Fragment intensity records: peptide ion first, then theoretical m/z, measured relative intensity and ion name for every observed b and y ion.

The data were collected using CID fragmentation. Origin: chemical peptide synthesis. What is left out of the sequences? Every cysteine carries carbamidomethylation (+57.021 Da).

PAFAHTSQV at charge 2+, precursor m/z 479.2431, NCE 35
840.400, 180 = b_8
789.389, 230 = y_7
712.341, 140 = b_7
642.321, 80 = y_6
625.309, 80 = b_6
571.283, 50 = y_5
524.262, 120 = b_5
434.225, 140 = y_4
430.717, 40 = y_8++
420.704, 1000 = b_8++
395.198, 90 = y_7++
387.203, 60 = b_4
356.674, 40 = b_7++
333.177, 40 = y_3
316.166, 60 = b_3
313.158, 10 = b_6++
246.145, 50 = y_2
169.097, 60 = b_2

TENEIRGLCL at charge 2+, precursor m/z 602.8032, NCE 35
1073.504, 30 = b_9
974.509, 430 = y_8
913.474, 1000 = b_8
860.466, 80 = y_7
800.390, 30 = b_7
743.368, 250 = b_6
731.423, 210 = y_6
618.339, 280 = y_5
587.267, 90 = b_5
552.279, 30 = y_9++
537.256, 620 = b_9++
487.758, 110 = y_8++
474.183, 160 = b_4
462.238, 70 = y_4
457.241, 50 = b_8++
405.217, 30 = y_3
345.140, 30 = b_3
292.133, 600 = y_2
231.098, 160 = b_2

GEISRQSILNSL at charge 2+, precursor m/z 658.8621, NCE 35
1098.590, 180 = b_10
1017.569, 70 = y_9
984.547, 670 = b_9
930.537, 30 = y_8
871.463, 1000 = b_8
774.436, 40 = y_7
758.379, 140 = b_7
671.347, 100 = b_6
646.377, 40 = y_6
630.351, 10 = y_11++
593.315, 720 = b_11++
565.830, 120 = y_10++
559.345, 70 = y_5
549.799, 290 = b_10++
543.289, 90 = b_5
509.288, 20 = y_9++
492.777, 60 = b_9++
446.261, 270 = y_4
436.235, 20 = b_8++
387.187, 10 = b_4
333.177, 140 = y_3
300.155, 20 = b_3
219.134, 70 = y_2

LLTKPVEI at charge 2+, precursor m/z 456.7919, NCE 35
799.492, 60 = y_7
781.482, 410 = b_7
686.408, 1000 = y_6
652.439, 110 = b_6
585.361, 50 = y_5
400.250, 50 = y_7++
391.245, 230 = b_7++
343.708, 120 = y_6++
328.223, 40 = b_3
326.723, 20 = b_6++
261.145, 40 = y_2
228.663, 110 = b_4++
227.175, 340 = b_2
132.102, 40 = y_1

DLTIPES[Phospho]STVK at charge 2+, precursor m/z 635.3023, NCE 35
1123.492, 20 = b_10
1041.486, 70 = y_9
940.439, 90 = y_8
827.355, 1000 = y_7
730.302, 30 = y_6
577.789, 150 = y_10++
540.303, 150 = b_5
521.247, 80 = y_9++
470.723, 20 = y_8++
443.250, 170 = b_4
414.181, 60 = y_7++
330.166, 150 = b_3
229.118, 50 = b_2

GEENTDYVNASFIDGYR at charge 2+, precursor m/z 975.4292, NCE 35
1775.740, 20 = b_16
1634.745, 10 = y_14
1555.655, 70 = b_14
1520.702, 60 = y_13
1440.628, 70 = b_13
1419.654, 160 = y_12
1327.544, 50 = b_12
1304.627, 270 = y_11
1180.475, 70 = b_11
1141.564, 490 = y_10
1093.443, 160 = b_10
1042.495, 1000 = y_9
1022.406, 50 = b_9
928.452, 340 = y_8
908.363, 320 = b_8
882.397, 20 = y_15++
857.415, 600 = y_7
817.876, 30 = y_14++
809.295, 180 = b_7
770.383, 330 = y_6
646.231, 60 = b_6
623.315, 220 = y_5
531.205, 40 = b_5
510.231, 230 = y_4
430.157, 20 = b_4
395.204, 210 = y_3
338.182, 10 = y_2

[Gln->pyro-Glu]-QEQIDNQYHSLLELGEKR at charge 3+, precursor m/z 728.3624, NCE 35
1581.718, 10 = b_13
1339.591, 30 = b_11
1226.507, 10 = b_10
1181.664, 10 = y_10
1139.475, 20 = b_9
1044.605, 20 = y_9
1002.416, 10 = b_8
972.003, 10 = y_16++
957.573, 10 = y_8
907.973, 300 = y_15++
851.431, 1000 = y_14++
844.489, 80 = y_7
839.353, 20 = b_7
793.918, 350 = y_13++
791.363, 20 = b_13++
736.896, 20 = y_12++
731.405, 10 = y_6
711.294, 30 = b_6
672.867, 120 = y_11++
602.362, 70 = y_5
597.251, 20 = b_5
591.336, 60 = y_10++
570.241, 20 = b_9++
522.806, 30 = y_9++
489.278, 80 = y_4
482.225, 50 = b_4
479.290, 20 = y_8++
422.748, 10 = y_7++
369.140, 310 = b_3
303.214, 70 = y_2
301.685, 20 = y_5++
241.082, 40 = b_2